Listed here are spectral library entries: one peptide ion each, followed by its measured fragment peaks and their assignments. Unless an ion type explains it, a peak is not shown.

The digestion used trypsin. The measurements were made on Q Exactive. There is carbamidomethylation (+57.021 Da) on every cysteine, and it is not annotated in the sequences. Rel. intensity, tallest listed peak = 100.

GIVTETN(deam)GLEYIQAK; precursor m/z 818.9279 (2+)
- 101.0714 (rel. 7) = imm. Q
- 102.0557 (rel. 7) = imm. E
- 129.1028 (rel. 57) = y(1)-H2O
- 130.0870 (rel. 10) = y(1)-NH3
- 136.0762 (rel. 32) = imm. Y
- 143.1183 (rel. 100) = a(2)
- 147.1129 (rel. 25) = y(1)
- 171.1133 (rel. 90) = b(2)
- 200.1405 (rel. 7) = y(2)-H2O
- 201.1243 (rel. 41) = y(2)-NH3
- 203.1031 (rel. 21) = TE-CO internal
- 213.0872 (rel. 18) = TE-H2O internal
- 218.1503 (rel. 25) = y(2)
- 231.0979 (rel. 22) = TE internal
- 242.1507 (rel. 8) = IQ internal
- 243.1344 (rel. 8) = LE internal
- 270.1816 (rel. 25) = b(3)
- 328.1979 (rel. 29) = y(3)-H2O
- 329.1811 (rel. 33) = y(3)-NH3
- 346.2091 (rel. 28) = y(3)
- 353.2214 (rel. 9) = b(4)-H2O
- 371.2297 (rel. 7) = b(4)
- 387.1897 (rel. 11) = TN(deam)GL internal
- 415.1823 (rel. 7) = N(deam)GLE internal
- 459.2956 (rel. 43) = y(4)
- 622.3588 (rel. 17) = y(5)
- 751.4003 (rel. 13) = y(6)
- 1036.5332 (rel. 19) = y(9)
- 1137.5747 (rel. 13) = y(10)
ID confidence: secure